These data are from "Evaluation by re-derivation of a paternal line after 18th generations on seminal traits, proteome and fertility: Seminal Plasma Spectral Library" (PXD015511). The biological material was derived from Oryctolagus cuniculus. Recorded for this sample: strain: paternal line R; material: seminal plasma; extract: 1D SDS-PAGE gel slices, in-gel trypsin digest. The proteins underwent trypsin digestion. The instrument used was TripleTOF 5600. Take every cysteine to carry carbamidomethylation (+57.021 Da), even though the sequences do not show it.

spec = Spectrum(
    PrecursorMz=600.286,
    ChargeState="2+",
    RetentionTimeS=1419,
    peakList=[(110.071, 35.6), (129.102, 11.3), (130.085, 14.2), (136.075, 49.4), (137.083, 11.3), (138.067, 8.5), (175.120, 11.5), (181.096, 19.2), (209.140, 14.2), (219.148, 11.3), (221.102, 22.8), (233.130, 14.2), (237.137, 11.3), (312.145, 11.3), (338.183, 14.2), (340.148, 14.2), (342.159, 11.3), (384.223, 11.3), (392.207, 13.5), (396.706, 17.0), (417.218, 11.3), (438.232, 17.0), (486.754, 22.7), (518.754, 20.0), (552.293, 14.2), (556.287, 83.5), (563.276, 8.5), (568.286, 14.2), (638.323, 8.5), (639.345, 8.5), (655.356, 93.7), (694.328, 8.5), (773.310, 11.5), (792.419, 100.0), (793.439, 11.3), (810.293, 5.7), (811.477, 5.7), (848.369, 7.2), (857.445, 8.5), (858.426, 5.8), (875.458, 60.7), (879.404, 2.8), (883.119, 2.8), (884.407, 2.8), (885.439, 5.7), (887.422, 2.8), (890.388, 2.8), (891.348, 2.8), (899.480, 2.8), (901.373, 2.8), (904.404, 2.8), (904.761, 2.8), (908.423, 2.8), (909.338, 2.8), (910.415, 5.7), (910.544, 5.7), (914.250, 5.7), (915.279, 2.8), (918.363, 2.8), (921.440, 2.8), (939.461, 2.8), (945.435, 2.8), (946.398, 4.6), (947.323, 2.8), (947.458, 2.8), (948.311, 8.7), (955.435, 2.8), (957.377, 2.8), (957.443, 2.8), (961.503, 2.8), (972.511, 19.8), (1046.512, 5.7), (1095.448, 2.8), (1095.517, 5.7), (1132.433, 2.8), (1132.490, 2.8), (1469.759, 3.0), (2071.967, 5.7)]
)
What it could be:
#1 YPM(ox)HVFAYR	99%
Theoretical neutral mass: 1198.5594 Da; Intensity explained: 59%; Cleavages seen: 7 of 8; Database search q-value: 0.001; Protein: Peptidylglycine alpha-amidating monooxygenase (PAM, G1SFR5); Precursor neutral mass: 1198.557 Da; Order not shown by the fragments: F6-A7
Explained peaks: [(110.071, "immonium H"), (136.075, "immonium Y"), (175.120, "y1"), (209.140, "int(HV-CO)"), (233.130, "a2"), (237.137, "int(HV)"), (338.183, "y2"), (396.706, "y6²⁺"), (486.754, "y8-CH4SO²⁺"), (518.754, "y8²⁺"), (556.287, "y4"), (568.286, "parent-CH4SO²⁺"), (638.323, "y5-NH3"), (655.356, "y5"), (792.419, "y6"), (875.458, "y7-CH4SO"), (939.461, "y7"), (972.511, "y8-CH4SO")]